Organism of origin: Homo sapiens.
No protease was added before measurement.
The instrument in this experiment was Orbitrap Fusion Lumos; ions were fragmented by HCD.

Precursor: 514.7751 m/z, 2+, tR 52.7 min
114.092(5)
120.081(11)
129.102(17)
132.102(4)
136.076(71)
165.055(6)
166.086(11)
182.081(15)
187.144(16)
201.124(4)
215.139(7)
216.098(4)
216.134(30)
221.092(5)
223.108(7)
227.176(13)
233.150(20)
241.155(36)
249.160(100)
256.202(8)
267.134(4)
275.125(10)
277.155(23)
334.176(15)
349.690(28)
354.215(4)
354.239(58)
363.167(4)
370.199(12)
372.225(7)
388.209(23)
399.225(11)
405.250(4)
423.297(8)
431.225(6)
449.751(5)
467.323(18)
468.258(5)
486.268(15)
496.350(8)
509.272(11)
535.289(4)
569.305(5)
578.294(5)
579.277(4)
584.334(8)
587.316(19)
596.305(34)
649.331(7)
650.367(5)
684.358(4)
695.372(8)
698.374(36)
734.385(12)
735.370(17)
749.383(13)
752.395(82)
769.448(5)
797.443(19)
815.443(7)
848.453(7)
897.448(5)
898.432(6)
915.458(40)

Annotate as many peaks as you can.
249.16: a2
752.40: y7
136.08: imm Y
915.46: y8
596.31: y5
216.13: internal-SK
277.16: b2
735.37: y7-NH3
334.18: b3
734.39: y7-H2O
166.09: y1
120.08: imm F
509.27: y4
695.37: y6
372.23: internal-GVSK
898.43: y8-NH3
431.23: internal-SKNT
578.29: y5-H2O
897.45: y8-H2O
221.09: internal-YG
363.17: y3-H2O
216.10: internal-NT
267.13: y2
579.28: y5-NH3

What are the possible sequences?
#1 IYGVSKNTF (almost certain)